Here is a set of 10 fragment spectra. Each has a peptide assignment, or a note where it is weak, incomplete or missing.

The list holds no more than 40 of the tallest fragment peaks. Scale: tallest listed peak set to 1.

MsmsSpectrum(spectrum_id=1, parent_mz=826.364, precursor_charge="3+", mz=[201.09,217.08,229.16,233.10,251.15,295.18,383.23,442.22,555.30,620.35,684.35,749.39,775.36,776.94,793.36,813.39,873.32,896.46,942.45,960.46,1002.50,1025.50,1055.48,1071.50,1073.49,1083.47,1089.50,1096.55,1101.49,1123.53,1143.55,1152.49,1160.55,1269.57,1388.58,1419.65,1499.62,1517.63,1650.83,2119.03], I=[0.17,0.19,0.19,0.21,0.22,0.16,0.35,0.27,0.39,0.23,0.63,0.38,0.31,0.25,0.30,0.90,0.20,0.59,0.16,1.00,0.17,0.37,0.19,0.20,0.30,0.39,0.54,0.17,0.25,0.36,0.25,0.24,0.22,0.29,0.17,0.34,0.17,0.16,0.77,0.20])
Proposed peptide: EMDTAR(+6)T(ph)PLSEAEFEEIM(ox)NR(+6) (uncertain) / EMDT(ph)AR(+6)TPLSEAEFEEIM(ox)NR(+6) (uncertain)
Too few site-determining ions to place the modification firmly.
Peak identities, taking the likeliest candidate:
201.09,int. EA
217.08,int. DT
233.10,a_2
295.18,y_2
442.22,y_3
555.30,y_4
620.35,y_5-64
684.35,y_5
749.39,y_6-64
793.36,b_7-98
813.39,y_6
873.32,b_7-18
896.46,y_7-64
942.45,y_7-18
960.46,y_7
1002.50,y_17-98(2+)
1071.50,y_8-18
1073.49,a_9
1083.47,b_9-18
1089.50,y_8
1096.55,y_9-64
1101.49,b_9
1160.55,y_9
1388.58,b_12
1419.65,b_13-98
1499.62,b_13-18
1517.63,b_13
2119.03,y_18-98

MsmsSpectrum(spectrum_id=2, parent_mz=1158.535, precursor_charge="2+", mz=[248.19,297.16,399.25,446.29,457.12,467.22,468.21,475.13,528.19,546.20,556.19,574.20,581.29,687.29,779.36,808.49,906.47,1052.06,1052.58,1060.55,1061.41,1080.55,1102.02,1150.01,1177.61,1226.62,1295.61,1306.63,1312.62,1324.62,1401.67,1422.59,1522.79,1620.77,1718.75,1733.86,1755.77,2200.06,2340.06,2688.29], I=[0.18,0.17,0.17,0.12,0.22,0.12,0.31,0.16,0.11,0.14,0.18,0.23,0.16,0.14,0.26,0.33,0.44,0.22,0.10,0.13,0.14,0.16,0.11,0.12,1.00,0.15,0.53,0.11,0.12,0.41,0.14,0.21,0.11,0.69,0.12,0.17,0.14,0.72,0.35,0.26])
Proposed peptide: QALGDIPQAPHDS(ph)PPVS(ph)PTPK(+4) (probable) / QALGDIPQAPHDS(ph)PPVSPT(ph)PK(+4) (outside chance)
Too few site-determining ions to place the modification firmly.
Peak identities, taking the likeliest candidate:
248.19,y_2
297.16,int. PQA
446.29,y_4
467.22,b_5-18
468.21,b_5-17
581.29,b_6-17
808.49,y_8-98
906.47,y_8
1150.01,p-17(2+)
1312.62,b_13-98
1324.62,y_12-98
1422.59,y_12
1620.77,y_15-98
1718.75,y_15
1733.86,y_16-98

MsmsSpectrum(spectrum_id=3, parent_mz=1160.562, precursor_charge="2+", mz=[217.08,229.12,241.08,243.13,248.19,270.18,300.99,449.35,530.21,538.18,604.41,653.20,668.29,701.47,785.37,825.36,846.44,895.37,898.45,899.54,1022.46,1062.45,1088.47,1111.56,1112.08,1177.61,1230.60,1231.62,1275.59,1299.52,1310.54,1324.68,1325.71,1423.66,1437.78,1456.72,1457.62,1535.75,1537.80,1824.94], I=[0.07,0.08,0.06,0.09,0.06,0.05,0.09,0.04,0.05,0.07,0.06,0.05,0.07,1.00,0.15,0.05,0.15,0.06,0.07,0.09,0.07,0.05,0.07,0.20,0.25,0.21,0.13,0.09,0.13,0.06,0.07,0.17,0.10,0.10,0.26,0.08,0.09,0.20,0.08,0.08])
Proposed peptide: GVLEGDDVLFYDES(ph)PPPR(+6)PK(+4) (probable)
Peak identities:
243.13,int. LE
248.19,y_2
270.18,b_3
604.41,y_5
668.29,b_7-18
701.47,y_6
785.37,b_8
898.45,b_9
899.54,y_8-98
1111.56,p-98(2+)
1177.61,y_10-98
1275.59,y_10
1324.68,y_11-98
1437.78,y_12-98
1535.75,y_12

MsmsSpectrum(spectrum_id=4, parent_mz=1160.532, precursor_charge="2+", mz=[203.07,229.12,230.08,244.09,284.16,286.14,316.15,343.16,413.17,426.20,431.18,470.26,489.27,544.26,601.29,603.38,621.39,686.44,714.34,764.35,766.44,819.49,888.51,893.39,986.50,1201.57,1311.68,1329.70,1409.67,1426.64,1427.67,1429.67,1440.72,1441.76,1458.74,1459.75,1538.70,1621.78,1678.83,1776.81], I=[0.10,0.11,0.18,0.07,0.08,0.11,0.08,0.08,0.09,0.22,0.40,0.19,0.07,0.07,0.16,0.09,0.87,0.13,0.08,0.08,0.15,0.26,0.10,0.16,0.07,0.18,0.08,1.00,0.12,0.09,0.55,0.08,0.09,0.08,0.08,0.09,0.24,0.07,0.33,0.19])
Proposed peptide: SDLDLGYEPEGSAS(ph)PTPPYLK(+4) (secure)
Peak identities:
203.07,b_2
229.12,int. DL
286.14,int. DLG
316.15,b_3
413.17,b_4-18
431.18,b_4
544.26,b_5
601.29,b_6
621.39,y_5
714.34,y_13(2+)
764.35,b_7
819.49,y_7
888.51,y_8-98
893.39,b_8
986.50,y_8
1201.57,y_11
1329.70,y_13-98
1409.67,y_13-18
1427.67,y_13
1458.74,y_14-98
1459.75,y_14-98 iso1
1538.70,y_14-18
1621.78,y_15-98
1678.83,y_16-98
1776.81,y_16

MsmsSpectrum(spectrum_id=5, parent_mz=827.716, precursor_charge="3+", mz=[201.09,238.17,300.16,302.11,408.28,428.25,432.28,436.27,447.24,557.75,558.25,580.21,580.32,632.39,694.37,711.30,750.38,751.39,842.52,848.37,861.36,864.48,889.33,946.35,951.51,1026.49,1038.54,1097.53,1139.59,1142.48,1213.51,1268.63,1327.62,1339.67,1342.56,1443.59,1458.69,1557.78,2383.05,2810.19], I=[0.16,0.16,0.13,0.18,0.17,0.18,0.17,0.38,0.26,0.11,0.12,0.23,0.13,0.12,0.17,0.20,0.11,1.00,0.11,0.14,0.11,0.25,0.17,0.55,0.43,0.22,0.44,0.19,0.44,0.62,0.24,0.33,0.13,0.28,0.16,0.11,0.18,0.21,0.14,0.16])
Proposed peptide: R(+6)QSS(ph)PSC(cam)GPVAETSSIGNGDGISK(+4) (favoured) / R(+6)QS(ph)SPSC(cam)GPVAETSSIGNGDGISK(+4) (outside chance)
Too few site-determining ions to place the modification firmly.
Peak identities, taking the likeliest candidate:
201.09,int. AE
238.17,y_2
300.16,int. VAE
408.28,y_4
447.24,b_4-98
580.32,y_6
694.37,y_7
711.30,b_6-18
751.39,y_8
848.37,b_8-98
864.48,y_9
889.33,b_7
946.35,b_8
951.51,y_10
1038.54,y_11
1139.59,y_12
1142.48,b_10
1213.51,b_11
1268.63,y_13
1339.67,y_14
1342.56,b_12
1443.59,b_13

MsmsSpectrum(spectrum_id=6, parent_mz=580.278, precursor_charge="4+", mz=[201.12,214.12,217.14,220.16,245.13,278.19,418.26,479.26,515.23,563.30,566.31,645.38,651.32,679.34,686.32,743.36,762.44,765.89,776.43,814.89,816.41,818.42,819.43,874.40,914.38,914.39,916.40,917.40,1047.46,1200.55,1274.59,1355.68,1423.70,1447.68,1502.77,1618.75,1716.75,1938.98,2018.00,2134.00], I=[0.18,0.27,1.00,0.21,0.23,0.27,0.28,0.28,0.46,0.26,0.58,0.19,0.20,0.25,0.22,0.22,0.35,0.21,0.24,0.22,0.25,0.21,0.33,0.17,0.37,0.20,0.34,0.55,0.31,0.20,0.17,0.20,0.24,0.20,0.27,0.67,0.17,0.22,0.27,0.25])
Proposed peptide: ALPTSK(+4)PEGSLHS(ph)S(ph)PVGPSSSK(+4) (outside chance) / ALPTSK(+4)PEGS(ph)LHSS(ph)PVGPSSSK(+4) (outside chance) / ALPTS(ph)K(+4)PEGSLHSS(ph)PVGPSSSK(+4) (outside chance) / ALPTSK(+4)PEGS(ph)LHS(ph)SPVGPSSSK(+4) (outside chance)
Too few site-determining ions to place the modification firmly.
Peak identities, taking the likeliest candidate:
220.16,y_2-18
566.31,y_6
686.32,b_13-18(2+)
762.44,y_8
916.40,y_17-17(2+)
1618.75,y_16-98
1716.75,y_16
2134.00,y_20

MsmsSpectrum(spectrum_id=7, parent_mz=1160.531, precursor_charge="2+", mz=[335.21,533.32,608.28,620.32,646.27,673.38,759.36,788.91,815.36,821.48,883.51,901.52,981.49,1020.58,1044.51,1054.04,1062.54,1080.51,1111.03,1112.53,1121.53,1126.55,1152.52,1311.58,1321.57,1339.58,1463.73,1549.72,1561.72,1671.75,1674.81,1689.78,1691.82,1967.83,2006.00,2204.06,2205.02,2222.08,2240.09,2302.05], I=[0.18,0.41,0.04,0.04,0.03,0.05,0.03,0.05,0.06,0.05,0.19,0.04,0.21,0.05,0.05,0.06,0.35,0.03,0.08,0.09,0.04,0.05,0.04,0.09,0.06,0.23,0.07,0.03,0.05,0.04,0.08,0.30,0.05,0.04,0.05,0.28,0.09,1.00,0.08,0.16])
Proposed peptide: DTSGGIDLGEEQHPLGT(ph)PTPGR(+6) (probable)
Peak identities:
335.21,y_3
533.32,y_5
646.27,b_7
673.38,y_7-98
759.36,b_8
788.91,y_15-98(2+)
883.51,y_9-98
981.49,y_9
1020.58,y_10-98
1054.04,y_21-98(2+)
1311.58,a_13
1321.57,b_13-18
1339.58,b_13
1463.73,y_14-98
1549.72,b_15
1561.72,y_14
1674.81,y_15
1689.78,b_17-98
1967.83,b_19-18
2006.00,y_20-98
2205.02,y_21

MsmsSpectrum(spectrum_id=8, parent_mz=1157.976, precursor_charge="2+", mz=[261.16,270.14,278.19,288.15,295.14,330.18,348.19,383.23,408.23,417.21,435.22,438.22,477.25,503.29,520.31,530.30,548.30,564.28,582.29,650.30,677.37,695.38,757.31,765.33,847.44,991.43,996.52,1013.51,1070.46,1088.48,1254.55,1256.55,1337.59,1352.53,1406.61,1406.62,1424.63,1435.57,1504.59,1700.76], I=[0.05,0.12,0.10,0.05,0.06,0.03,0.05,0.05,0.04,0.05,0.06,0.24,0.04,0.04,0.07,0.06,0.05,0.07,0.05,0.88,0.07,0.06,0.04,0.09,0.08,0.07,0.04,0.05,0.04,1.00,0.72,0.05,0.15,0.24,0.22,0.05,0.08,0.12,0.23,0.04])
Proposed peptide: LSSLFFST(ph)PS(ph)PPEDPDC(cam)PR(+6) (probable)
Peak identities:
261.16,y_2-17
270.14,b_3-18
278.19,y_2
288.15,b_3
295.14,int. FF
330.18,int. SLF-18
348.19,int. SLF
383.23,b_4-18
408.23,int. LFF
435.22,int. SSLF
438.22,y_3
520.31,a_5
530.30,b_5-18
548.30,b_5
650.30,y_5
677.37,b_6-18
695.38,b_6
765.33,y_6
991.43,y_8
1070.46,y_9-18
1088.48,y_9
1254.55,y_11-98
1352.53,y_11
1435.57,y_12-98

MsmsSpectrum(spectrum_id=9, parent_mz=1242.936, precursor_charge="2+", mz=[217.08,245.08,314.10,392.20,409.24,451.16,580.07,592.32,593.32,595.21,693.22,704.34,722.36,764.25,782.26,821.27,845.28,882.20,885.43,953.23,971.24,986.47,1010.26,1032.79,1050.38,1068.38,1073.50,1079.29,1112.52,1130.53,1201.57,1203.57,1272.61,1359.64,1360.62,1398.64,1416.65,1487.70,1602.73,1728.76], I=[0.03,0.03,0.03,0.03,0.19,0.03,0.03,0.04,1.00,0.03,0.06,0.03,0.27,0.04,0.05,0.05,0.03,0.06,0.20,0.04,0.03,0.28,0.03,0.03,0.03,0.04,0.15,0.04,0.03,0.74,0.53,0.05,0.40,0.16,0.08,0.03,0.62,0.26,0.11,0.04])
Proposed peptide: EDS(ph)C(cam)SGS(ph)DAGSAAGSTYEPSPMR(+6) (uncertain) / EDS(ph)C(cam)S(ph)GSDAGSAAGSTYEPSPMR(+6) (outside chance) / EDSC(cam)S(ph)GS(ph)DAGSAAGSTYEPSPMR(+6) (outside chance)
Too few site-determining ions to place the modification firmly.
Peak identities, taking the likeliest candidate:
217.08,a_2
245.08,b_2
314.10,b_3-98
392.20,y_3-17
409.24,y_3
593.32,y_5
704.34,y_6-18
722.36,y_6
885.43,y_7
971.24,b_9-98
986.47,y_8
1073.50,y_9
1112.52,y_10-18
1130.53,y_10
1201.57,y_11
1272.61,y_12
1359.64,y_13
1398.64,y_14-18
1416.65,y_14
1487.70,y_15
1602.73,y_16
1728.76,y_18-98

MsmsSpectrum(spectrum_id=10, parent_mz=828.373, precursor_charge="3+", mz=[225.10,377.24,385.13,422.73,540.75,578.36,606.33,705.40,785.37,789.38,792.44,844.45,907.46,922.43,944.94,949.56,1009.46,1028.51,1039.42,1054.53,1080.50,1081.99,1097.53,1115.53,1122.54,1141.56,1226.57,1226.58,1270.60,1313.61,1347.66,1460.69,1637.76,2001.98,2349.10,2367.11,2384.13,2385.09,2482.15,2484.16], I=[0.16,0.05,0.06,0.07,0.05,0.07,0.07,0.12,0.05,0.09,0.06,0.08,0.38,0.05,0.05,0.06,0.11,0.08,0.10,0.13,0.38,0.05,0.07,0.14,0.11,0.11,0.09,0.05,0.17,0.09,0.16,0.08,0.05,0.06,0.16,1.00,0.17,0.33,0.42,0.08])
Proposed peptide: LR(+6)TDNVSDFSESS(ph)DSENSNK(+4)R(+6) (favoured) / LR(+6)TDNVSDFSES(ph)SDSENSNK(+4)R(+6) (outside chance)
Too few site-determining ions to place the modification firmly.
Peak identities, taking the likeliest candidate:
422.73,y_7(2+)
606.33,b_5
705.40,b_6
844.45,y_7
907.46,b_8
1028.51,y_9-98
1054.53,b_9
1115.53,y_10-98
1141.56,b_10
1270.60,b_11

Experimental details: Taxonomy: Homo sapiens. Proteins were cut into peptides with trypsin. Spectrometer: Q Exactive HF-X. These are deconvoluted peaks, so an ion of higher charge, the precursor included, can appear at its 1+ m/z.